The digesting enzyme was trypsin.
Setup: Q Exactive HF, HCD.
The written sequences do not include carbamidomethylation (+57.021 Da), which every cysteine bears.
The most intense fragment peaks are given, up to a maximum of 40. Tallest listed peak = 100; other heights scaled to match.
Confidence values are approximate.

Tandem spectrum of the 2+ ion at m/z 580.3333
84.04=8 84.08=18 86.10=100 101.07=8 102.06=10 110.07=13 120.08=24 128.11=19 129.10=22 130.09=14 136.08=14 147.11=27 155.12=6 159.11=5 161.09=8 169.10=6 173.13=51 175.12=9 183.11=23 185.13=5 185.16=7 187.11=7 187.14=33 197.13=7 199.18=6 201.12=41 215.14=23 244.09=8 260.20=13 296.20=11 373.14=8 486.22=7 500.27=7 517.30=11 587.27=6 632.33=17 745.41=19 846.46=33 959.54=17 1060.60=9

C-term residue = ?
K = lysine.

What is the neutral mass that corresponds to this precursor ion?
First m/z − 1.00728, then × 2: 1158.652 Da.

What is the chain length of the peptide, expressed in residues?
Peptide length = 10 residues.

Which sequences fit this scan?
VTLTLDQELK [very strong, 99%]

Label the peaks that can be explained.
imm(E-H2O): 84.04
imm(K-NH3): 84.08
imm(L/I): 86.10
imm(Q): 101.07
imm(E): 102.06
y1-H2O: 129.10
y1-NH3: 130.09
y1: 147.11
a2: 173.13
b2-H2O: 183.11
TL-CO internal: 187.14
TL-H2O internal: 197.13
b2: 201.12
TL internal: 215.14
DQ internal: 244.09
y2: 260.20
b3-H2O: 296.20
DQE internal: 373.14
LDQE internal: 486.22
y4-NH3: 500.27
y4: 517.30
y5: 632.33
y6: 745.41
y7: 846.46
y8: 959.54
y9: 1060.60

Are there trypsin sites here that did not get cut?
No missed cleavages.